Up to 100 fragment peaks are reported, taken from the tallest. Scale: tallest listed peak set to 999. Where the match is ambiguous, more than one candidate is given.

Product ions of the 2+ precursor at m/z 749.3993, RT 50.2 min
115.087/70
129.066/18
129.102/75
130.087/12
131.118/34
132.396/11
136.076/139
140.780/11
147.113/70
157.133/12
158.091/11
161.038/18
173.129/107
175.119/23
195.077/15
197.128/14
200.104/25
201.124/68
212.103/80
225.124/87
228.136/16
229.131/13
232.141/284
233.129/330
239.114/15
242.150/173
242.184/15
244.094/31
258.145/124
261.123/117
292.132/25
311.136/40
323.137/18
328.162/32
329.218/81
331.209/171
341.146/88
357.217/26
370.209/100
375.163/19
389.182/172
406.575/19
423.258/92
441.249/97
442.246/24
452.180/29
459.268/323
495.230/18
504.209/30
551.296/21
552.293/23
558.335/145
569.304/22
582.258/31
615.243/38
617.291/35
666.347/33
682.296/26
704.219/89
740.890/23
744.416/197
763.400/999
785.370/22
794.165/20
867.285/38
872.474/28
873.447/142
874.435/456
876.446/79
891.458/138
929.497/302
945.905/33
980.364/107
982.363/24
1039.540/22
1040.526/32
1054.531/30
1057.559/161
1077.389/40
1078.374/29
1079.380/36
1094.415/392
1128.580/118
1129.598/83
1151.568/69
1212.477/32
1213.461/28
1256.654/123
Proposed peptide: LQQAQGQWVQVGR
P(correct): 0.99
Runners-up: none found
Modified residues: none
Elemental formula: C65H104N22O19
Calculated monoisotopic mass: 1496.7848 Da
Explained intensity: 31%
Protein match: Copine-7 (CPNE7, Q9UBL6)
Location: 49-61
Species: Homo sapiens
Order not shown by the fragments: L1-Q2
Assigned peaks: y1 = 175.119; y2 = 232.141; y3 = 331.209; y4 = 459.268; y5 = 558.335; y6 = 744.416; y7 = 872.474; y8 = 929.497; y9 = 1057.559; y11 = 1256.654; b2 = 242.150; b3 = 370.209; b4 = 441.249; b5 = 569.304; b9 = 1039.540; y1-NH3 = 158.091; y4-NH3 = 442.246; y9-NH3 = 1040.526; b2-NH3 = 225.124; b5-H2O = 551.296; prec-NH3²⁺ = 740.890; QQA internal = 328.162

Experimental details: This sample is of Homo sapiens origin. Fragmented by HCD.